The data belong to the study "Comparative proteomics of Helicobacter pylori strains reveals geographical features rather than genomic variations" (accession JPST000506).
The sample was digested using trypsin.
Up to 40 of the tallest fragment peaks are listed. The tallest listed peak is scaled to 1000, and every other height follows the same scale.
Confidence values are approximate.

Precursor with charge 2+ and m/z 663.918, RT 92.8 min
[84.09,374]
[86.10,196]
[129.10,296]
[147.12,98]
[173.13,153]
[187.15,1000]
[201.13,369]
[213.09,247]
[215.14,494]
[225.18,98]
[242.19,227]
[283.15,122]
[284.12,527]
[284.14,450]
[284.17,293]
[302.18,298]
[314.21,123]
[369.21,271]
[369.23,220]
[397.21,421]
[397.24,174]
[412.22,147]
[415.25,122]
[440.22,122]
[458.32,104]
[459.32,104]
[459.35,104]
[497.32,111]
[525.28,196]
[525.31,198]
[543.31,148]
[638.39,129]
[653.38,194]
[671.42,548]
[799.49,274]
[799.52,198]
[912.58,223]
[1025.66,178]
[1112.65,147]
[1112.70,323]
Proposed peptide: TLSIIKPDALKK (90%)
Elemental formula: C61H111N15O17
Backbone bonds with an ion: 6 of 11
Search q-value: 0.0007
Protein: Nucleoside diphosphate kinase (ndk, P56075)
Position in protein: 5-16
Organism: Helicobacter pylori
Observed mass: 1325.821 Da
Stretches of unproven order: T1-L2, P7-D8, A9-K12
Fragment matches:
[84.09,374] "unknown"
[86.10,196] "unknown"
[129.10,296] "unknown"
[147.12,98] "unknown"
[173.13,153] "unknown"
[187.15,1000] "a2"
[201.13,369] "unknown"
[213.09,247] "unknown"
[215.14,494] "b2"
[225.18,98] "unknown"
[242.19,227] "unknown"
[283.15,122] "unknown"
[284.12,527] "internal-PDA"
[284.14,450] "unknown"
[284.17,293] "unknown"
[302.18,298] "unknown"
[314.21,123] "unknown"
[369.21,271] "unknown"
[369.23,220] "unknown"
[397.21,421] "unknown"
[397.24,174] "b4-18"
[412.22,147] "internal-KPDA"
[415.25,122] "b4"
[440.22,122] "unknown"
[458.32,104] "unknown"
[459.32,104] "y4"
[459.35,104] "unknown"
[497.32,111] "unknown"
[525.28,196] "unknown"
[525.31,198] "unknown"
[543.31,148] "unknown"
[638.39,129] "unknown"
[653.38,194] "y6-18"
[671.42,548] "y6"
[799.49,274] "y7"
[799.52,198] "unknown"
[912.58,223] "y8"
[1025.66,178] "y9"
[1112.65,147] "unknown"
[1112.70,323] "y10"